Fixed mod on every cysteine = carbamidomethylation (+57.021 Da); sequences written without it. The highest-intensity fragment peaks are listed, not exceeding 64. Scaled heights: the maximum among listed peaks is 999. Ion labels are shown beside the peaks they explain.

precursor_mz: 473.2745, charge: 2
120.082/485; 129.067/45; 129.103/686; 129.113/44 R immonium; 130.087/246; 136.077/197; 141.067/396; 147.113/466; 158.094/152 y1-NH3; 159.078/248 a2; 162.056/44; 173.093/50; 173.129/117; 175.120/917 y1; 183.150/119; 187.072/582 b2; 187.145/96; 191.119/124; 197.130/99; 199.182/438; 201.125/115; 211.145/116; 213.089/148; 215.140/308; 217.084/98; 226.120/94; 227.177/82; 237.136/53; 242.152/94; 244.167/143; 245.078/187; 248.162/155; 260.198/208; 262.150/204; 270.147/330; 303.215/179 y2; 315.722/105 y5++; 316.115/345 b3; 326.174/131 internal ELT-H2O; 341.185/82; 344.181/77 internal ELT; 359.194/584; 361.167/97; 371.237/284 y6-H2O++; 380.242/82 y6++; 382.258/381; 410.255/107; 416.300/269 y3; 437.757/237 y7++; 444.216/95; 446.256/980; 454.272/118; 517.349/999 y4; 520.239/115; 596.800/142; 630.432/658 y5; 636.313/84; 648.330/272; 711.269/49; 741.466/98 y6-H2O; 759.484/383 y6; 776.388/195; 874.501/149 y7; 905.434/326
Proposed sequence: ADELTLKR
Chance of being right: 0.99
Modified residues: none
Chemical formula: C40H72N12O14
Mass error: +5.7 ppm
Backbone bonds with an ion: 7 of 7
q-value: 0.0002
Order not shown by the fragments: none

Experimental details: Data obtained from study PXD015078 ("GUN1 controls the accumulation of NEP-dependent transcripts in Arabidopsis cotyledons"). The sample derives from Arabidopsis thaliana. Proteolytic enzyme: trypsin. The data come from Q Exactive.